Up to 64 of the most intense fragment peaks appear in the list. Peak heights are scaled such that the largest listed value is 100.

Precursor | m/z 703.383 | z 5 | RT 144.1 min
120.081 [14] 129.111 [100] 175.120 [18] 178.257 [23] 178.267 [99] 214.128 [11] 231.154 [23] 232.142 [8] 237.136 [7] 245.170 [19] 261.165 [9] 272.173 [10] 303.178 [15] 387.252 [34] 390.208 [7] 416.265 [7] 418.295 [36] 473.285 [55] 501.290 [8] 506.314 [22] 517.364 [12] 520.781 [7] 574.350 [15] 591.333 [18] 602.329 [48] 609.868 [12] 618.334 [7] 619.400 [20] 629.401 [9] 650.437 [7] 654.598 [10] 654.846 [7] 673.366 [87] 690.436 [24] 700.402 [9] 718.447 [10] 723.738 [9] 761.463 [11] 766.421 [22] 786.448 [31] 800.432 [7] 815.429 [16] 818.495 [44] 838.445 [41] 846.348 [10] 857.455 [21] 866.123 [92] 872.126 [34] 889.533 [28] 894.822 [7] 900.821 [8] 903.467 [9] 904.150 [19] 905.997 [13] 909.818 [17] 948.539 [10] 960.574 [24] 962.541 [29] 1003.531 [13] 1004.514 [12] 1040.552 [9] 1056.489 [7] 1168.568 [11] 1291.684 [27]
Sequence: RPIAVLPLGAHEQHGPHLPFETDTLIAEGIAGR (very likely, 90%)
PTMs: none
Monoisotopic mass: 3511.8688 Da
Explained intensity: 32%
Organism: Rhizobium etli
Precursor neutral mass: 3511.879 Da
Fragment ions:
673.366  y7
473.285  y5
602.329  y6
838.445  b23+++
872.126  b24+++
786.448  y8
962.541  b18++
766.421  b21+++
175.120  y1
909.818  b25+++
303.178  y3
120.081  immonium F
905.997  b17++
232.142  y2
416.265  y4
237.136  b2-NH3
650.437  b6

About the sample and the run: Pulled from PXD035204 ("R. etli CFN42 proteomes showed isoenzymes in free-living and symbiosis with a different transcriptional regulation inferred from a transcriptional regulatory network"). The specimen is from Rhizobium etli CFN 42. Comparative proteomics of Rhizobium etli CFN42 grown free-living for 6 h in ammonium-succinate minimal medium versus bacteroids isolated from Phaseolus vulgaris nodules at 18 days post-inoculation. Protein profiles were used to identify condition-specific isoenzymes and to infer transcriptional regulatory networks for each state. Experimental condition: strain: CFN42; material: bacteroids from root nodules; setting: symbiosis with Phaseolus vulgaris; time: 18 days post-inoculation. The protein sample was treated with trypsin for digestion. Spectra from LTQ, fragmentation method HCD.